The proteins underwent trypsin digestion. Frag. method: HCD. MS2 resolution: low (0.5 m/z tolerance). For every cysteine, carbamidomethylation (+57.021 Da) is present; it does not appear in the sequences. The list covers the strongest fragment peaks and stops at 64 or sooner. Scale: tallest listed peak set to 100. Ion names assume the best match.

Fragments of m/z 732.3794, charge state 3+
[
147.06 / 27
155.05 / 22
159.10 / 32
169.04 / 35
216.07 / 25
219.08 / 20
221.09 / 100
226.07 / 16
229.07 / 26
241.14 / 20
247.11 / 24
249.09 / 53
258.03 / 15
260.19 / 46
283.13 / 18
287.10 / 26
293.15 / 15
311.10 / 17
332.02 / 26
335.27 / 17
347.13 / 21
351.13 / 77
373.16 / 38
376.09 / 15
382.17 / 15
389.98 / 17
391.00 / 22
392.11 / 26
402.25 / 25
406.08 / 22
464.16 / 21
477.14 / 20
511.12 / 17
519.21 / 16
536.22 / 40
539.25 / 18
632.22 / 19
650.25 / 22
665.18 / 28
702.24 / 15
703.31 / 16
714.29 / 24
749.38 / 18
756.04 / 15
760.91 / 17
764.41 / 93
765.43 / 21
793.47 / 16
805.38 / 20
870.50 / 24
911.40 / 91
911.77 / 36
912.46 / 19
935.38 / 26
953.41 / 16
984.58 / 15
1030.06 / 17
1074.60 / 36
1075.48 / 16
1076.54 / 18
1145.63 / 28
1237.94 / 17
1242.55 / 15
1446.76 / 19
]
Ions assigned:
ion	m/z
y1+	147.06
y2+	260.19
y3+	373.16
y4+	536.22
y5+	665.18
y6+	764.41
y7+	911.40
y8+	1074.60
y9+	1145.63
y10+	1242.55
y12+	1446.76
b2+	249.09
b4+	464.16
b5+	650.25
b6+	749.38
b8+	953.41
y4-NH3+	519.21
b5-H2O+	632.22
b8-H2O+	935.38
a2+	221.09
imm(W)	159.10
y6+ 13C	765.43
y8+ 13C	1075.48
Best match: TFSQWVFGPAYFVEYLIK
Certainty: near certain, 99%
Could also be: none
Mods: none; Backbone bonds with an ion: 14 of 17; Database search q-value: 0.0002; Measured neutral mass: 2194.116 Da; Stretches of unproven order: T1-F2, S3-Q4, F7-G8